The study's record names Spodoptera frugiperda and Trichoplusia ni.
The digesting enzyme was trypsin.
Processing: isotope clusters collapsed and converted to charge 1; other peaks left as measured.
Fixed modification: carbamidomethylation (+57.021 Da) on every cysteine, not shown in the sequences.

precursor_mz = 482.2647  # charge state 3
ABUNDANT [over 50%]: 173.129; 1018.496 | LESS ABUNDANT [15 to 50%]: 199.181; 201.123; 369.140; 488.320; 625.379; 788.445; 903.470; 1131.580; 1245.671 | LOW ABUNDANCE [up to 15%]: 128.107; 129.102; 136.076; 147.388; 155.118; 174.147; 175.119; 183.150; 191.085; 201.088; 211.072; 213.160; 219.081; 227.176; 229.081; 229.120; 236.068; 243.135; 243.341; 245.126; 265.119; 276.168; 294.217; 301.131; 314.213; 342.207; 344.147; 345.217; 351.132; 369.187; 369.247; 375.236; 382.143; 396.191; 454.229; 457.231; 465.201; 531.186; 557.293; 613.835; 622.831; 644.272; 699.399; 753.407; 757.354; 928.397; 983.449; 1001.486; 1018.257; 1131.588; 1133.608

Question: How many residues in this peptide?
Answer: It contains 12 residues.

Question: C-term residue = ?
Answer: R (arginine).

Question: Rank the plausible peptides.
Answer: TVLLDDYHLVTR, probability 99%

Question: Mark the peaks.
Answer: 136.076 [imm. Y], 173.129 [a2], 175.119 [y1], 199.181 [int LL-CO], 201.123 [b2], 213.160 [int VL], 227.176 [int LL], 229.120 [int LD], 276.168 [y2], 301.131 [int YH], 344.147 [int LDD], 375.236 [y3], 457.231 [int LLDD], 488.320 [y4], 531.186 [int DDYH], 557.293 [y9-H2O++], 613.835 [y10-H2O++], 622.831 [y10++], 625.379 [y5], 788.445 [y6], 903.470 [y7], 1018.496 [y8], 1131.580 [y9]